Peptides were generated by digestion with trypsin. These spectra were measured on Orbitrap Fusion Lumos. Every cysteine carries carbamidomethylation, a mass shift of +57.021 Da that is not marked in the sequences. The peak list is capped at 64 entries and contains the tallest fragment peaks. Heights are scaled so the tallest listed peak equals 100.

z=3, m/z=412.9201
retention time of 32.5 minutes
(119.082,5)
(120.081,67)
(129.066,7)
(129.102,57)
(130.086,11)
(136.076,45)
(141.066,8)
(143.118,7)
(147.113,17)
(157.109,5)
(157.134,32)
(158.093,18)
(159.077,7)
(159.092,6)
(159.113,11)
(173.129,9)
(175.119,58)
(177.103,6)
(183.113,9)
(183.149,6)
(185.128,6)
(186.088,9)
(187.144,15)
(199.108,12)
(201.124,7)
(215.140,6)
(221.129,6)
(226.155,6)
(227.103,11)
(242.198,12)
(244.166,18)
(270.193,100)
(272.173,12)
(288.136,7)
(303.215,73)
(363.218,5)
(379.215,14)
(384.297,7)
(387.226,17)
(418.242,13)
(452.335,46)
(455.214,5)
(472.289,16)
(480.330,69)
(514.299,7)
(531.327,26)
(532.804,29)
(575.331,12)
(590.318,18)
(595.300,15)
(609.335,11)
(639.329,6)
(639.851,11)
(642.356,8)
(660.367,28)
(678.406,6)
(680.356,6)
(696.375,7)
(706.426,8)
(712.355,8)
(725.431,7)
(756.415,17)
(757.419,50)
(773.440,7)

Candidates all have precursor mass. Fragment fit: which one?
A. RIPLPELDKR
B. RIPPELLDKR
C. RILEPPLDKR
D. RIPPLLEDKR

(A)
b and y ions that find a matching peak: 10 for A, 8 for B, 8 for C and 7 for D.

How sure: 99%
Interpreted peaks: 175.119 y1, 303.215 y2, 418.242 y3, 531.327 y4, 660.367 y5, 757.419 y6, 379.215 y6++, 270.193 b2, 480.330 b4, 706.426 b6, 157.109 y1-H2O, 158.093 y1-NH3, 514.299 y4-NH3, 642.356 y5-H2O, 242.198 a2, 452.335 a4, 199.108 int. PE-CO, 227.103 int. PE, 455.214 int. PELD